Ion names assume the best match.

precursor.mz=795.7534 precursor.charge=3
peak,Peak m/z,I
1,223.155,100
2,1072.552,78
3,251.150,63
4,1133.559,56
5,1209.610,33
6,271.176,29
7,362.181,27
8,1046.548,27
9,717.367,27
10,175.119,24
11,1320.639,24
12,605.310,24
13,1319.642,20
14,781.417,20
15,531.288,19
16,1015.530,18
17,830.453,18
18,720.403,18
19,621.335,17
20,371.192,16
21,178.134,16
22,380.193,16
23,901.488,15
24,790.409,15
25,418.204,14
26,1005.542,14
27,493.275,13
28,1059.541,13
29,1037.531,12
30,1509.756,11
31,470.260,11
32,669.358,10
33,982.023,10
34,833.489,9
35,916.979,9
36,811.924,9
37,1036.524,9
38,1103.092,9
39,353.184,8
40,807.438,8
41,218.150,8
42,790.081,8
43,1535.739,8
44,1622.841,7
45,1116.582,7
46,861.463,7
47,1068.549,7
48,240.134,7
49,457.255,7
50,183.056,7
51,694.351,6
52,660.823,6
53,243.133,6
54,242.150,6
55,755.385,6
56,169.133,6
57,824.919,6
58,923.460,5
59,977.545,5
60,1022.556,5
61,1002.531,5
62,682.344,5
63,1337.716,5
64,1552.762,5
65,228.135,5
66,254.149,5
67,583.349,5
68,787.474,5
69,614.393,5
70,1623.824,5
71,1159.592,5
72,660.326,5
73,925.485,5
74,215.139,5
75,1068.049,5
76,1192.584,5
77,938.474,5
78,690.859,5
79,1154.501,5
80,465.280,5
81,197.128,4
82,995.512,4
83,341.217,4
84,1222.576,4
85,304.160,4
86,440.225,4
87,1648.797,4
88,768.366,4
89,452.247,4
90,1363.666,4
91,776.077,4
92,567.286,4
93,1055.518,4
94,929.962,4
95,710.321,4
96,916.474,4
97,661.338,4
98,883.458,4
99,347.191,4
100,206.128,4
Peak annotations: 175.119 [y1], 215.139 [internal IE-28], 223.155 [a2], 228.135 [internal QV], 242.150 [internal IQ], 243.133 [internal IE], 251.150 [b2], 304.160 [y2], 341.217 [internal IQV], 353.184 [internal EIQ-18], 362.181 [b3-18], 371.192 [internal EIQ], 380.193 [b3], 418.204 [y3], 465.280 [a4], 470.260 [internal EIQV], 493.275 [b4], 531.288 [y4], 605.310 [y10^2], 621.335 [b5], 669.358 [y17^3], 682.344 [y11-17^2], 690.859 [y11^2], 717.367 [y5], 720.403 [b6], 768.366 [y13-17^2], 790.081 [parent-17^3], 790.409 [parent-17^3 iso1], 824.919 [y14-17^2], 830.453 [y6], 833.489 [b7], 901.488 [y7], 938.474 [y16-17^2], 977.545 [a9], 1005.542 [b9], 1015.530 [y8], 1055.518 [y9-17], 1059.541 [y18-17^2], 1068.049 [y18^2], 1068.549 [y18^2 iso1], 1072.552 [y9], 1192.584 [y10-17], 1209.610 [y10], 1535.739 [y13-17], 1552.762 [y13]
ID: HIEIQVLGDK(carb)HGNALWLNER (90%)
Formula: C105H165N33O31; Mass error: +1.4 ppm; Explained intensity: 61%; Backbone bonds with an ion: 17 of 19; Protein match: Propionyl-CoA carboxylase alpha chain, mitochondrial (PCCA, P05165); Protein positions: 269-288; Neutral mass: 2384.238 Da

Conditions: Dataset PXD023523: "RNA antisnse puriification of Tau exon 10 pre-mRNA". The sample was taken from Homo sapiens. Sample details: strain: SH-SY5Y; material: cells; genotype: stably expressing Tau minigene; treatment: Tau minigene pre-mRNA probe pull-down; extract: RNA antisense purification after UV crosslinking. Cleaved with trypsin. Fragmentation was carried out by HCD, with Q Exactive HF as the instrument.